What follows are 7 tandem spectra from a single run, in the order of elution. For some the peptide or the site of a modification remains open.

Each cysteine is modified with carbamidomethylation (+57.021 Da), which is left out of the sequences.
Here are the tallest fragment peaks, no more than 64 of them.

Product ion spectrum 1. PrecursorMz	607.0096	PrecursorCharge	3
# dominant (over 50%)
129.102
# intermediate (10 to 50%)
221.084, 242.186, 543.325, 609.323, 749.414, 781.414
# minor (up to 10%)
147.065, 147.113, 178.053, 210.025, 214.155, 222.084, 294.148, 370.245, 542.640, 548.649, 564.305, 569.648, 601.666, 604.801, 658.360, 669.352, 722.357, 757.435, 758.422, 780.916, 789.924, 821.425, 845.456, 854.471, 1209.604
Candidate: IKQLKPYQVNAELM(+15.99)K (85%)
Chemical formula: C82H139N21O23S
Precursor mass error: -0.2 ppm
Ion assignments: y1-H2O (129.102), y1 (147.113), b2 (242.186), y2 (294.148), b3 (370.245), y10²⁺ (604.801)

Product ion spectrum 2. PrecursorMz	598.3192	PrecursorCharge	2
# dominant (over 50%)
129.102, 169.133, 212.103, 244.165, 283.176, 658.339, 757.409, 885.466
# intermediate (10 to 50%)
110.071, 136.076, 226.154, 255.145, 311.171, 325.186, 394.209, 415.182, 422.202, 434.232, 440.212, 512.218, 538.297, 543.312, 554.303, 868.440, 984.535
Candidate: GGPVQVN(+0.98)GELPK (99%)
Chemical formula: C52H86N14O18
Precursor mass error: -0.5 ppm
Ion assignments: y1-H2O (129.102), b3 (212.103), y2-H2O (226.154), y2 (244.165), a4 (283.176), b4 (311.171), internal PVQ (325.186), internal N(+0.98)GEL (415.182), b5-NH3 (422.202), y8-H2O²⁺ (434.232), b6 (538.297), y5 (543.312), y6 (658.339), y7 (757.409), y8-NH3 (868.440), y8 (885.466), y9 (984.535)

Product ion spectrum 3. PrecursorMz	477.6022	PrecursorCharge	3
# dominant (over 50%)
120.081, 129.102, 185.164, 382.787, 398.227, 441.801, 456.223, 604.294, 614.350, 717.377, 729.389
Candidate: KVGESIVIDDNIK via the M+1 peak (65%); alternatively KVGESIVINDDIK via the M+1 peak (25%)
Different peptides fit this precursor.
Ion assignments, assuming the first: y1-H2O (129.102), y5 (604.294), b6 (614.350), y6 (717.377)

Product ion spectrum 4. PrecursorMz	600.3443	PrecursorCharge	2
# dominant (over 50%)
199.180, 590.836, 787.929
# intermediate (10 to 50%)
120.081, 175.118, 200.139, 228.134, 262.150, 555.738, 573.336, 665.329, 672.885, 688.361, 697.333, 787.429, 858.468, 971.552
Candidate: QVLAVDGIEVR via the M+1 peak (99%)
Chemical formula: C52H91N15O17
Ion assignments: y1 (175.118), a2 (200.139), b2 (228.134), y5 (573.336), prec-H2O²⁺ (590.836), y6 (688.361), y7 (787.429), y8 (858.468), y9 (971.552)

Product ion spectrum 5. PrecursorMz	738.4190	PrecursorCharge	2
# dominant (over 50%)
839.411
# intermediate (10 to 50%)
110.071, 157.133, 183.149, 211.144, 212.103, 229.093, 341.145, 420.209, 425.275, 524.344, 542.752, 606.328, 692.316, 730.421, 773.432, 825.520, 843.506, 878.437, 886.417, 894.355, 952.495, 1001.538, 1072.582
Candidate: PITLVIPASNHGTR (80%)
Ion assignments: imm. H (110.071), a2 (183.149), b2 (211.144), y8²⁺ (420.209), b4 (425.275), b5 (524.344), y8 (839.411), y9 (952.495)

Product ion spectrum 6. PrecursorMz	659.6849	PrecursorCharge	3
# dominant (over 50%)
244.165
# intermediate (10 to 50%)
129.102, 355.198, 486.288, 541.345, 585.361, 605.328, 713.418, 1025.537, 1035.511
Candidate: KVEFVPFEGETQVLEPK via the M+1 peak (90%)
Chemical formula: C92H142N20O28
Ion assignments: y1-H2O (129.102), y2 (244.165), y3-H2O (355.198), y4 (486.288), y5 (585.361), y6 (713.418)

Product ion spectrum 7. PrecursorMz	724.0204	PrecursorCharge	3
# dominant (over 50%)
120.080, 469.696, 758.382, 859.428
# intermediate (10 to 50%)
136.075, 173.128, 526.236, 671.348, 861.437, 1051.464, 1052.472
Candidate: TPEGEHSEALFLTSSYVFR (85%)
Chemical formula: C98H144N24O32
Precursor mass error: +0.7 ppm
Ion assignments: imm. F (120.080), imm. Y (136.075), b9²⁺ (469.696), b10²⁺ (526.236), y5 (671.348), y6 (758.382), y7 (859.428), b10 (1051.464), b10 iso1 (1052.472)

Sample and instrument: Experimental condition: material: biological traces on historical clothing; extract: SDS-PAGE single band, trypsin digest. Proteolysis was carried out with trypsin. What were the spectra measured on? Orbitrap Astral.